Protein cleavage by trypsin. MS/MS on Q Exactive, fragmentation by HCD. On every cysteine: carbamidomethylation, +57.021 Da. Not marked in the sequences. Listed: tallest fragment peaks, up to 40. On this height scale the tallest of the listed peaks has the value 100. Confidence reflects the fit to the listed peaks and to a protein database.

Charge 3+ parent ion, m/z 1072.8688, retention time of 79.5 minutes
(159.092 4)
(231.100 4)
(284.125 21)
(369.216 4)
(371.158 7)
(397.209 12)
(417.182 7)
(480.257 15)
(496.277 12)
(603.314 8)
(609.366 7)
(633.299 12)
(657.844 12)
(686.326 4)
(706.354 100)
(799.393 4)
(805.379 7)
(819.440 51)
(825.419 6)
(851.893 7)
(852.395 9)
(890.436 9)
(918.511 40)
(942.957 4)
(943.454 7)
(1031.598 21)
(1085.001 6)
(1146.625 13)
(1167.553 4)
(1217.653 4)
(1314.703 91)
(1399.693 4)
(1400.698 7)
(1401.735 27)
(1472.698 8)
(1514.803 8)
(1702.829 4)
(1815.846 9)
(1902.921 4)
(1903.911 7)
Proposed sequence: MGIDSGLM[Oxidation]GLGHSSITELSPADLVIPEGFTR
ID confidence: 0.90
Modifications: oxidation on M8 | Calculated monoisotopic mass: 3215.5843 Da | Matched intensity: 88% | Bond coverage: 12 of 30 | Neutral mass: 3215.585 Da | Order taken from the database: M1-D4, S5-I15, T16-E17, P26-E27, G28-R31
Identified fragments: internal-TE = 231.100, internal-PAD = 284.125, internal-LSPA = 369.216, internal-SPAD = 371.158, internal-PADL = 397.209, b4 = 417.182, y4 = 480.257, internal-PADLV = 496.277, internal-PADLVI = 609.366, y12 2+ = 657.844, y6 = 706.354, y7 = 819.440, b17 2+ = 851.893, b17 2+ M+1 = 852.395, y8 = 918.511, b19-H2O 2+ = 942.957, b19-H2O 2+ M+1 = 943.454, y9 = 1031.598, y10 = 1146.625, y11 = 1217.653, y12 = 1314.703, y27 2+ = 1400.698, y13 = 1401.735, b15 = 1472.698, y14 = 1514.803, b18 = 1815.846, b19 = 1902.921, b19 M+1 = 1903.911